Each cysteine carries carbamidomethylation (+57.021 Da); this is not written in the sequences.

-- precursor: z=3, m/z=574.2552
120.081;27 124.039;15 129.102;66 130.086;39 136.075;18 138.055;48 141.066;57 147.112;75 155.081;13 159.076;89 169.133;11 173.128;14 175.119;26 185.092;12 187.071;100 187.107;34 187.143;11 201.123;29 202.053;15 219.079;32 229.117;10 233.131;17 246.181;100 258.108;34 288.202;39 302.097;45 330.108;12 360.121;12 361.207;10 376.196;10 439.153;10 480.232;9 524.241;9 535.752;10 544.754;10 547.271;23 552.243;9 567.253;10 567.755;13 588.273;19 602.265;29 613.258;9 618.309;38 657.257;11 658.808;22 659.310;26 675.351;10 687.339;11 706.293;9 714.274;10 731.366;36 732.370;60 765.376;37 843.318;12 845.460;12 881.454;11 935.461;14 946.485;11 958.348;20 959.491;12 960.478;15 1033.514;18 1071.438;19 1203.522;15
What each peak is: y1 147.112, y2 246.181, y3 361.207, y5 547.271, y6 618.309, y7 765.376, y9^2 480.232, y10^2 544.754, y11 1203.522, y11^2 602.265, y12^2 658.808, b2 187.071, b3 258.108, y1-18 129.102, y1-17 130.086, y10-18^2 535.752, a2 159.076, int(ID-28) 201.123, int(AM[+15.9949]) 219.079, int(ID) 229.117, int(DEG) 302.097, int(DEGH) 439.153, imm(F) 120.081, y12^2 isotope 659.310
Suggested sequence: GEAM[+15.9949]IDEGHFAGEDVK
Posterior probability: 99%
Modifications: oxidation on M4 | Formula: C72H109N19O28S | Calculated mass: 1719.7410 Da | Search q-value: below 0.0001 | Protein match: Spectrin alpha chain, non-erythrocytic 1 (sptan1, A0A8M9PQF2) | Residues: 847-862 | Taxon: Danio rerio | Stretches of unproven order: G1-E2, G8-H9, G12-E13

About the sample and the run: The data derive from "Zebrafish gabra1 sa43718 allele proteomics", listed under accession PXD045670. Source organism: Danio rerio. Experimental condition: material: whole brain homogenate. Proteolysis was carried out with trypsin. Data acquired on Q Exactive.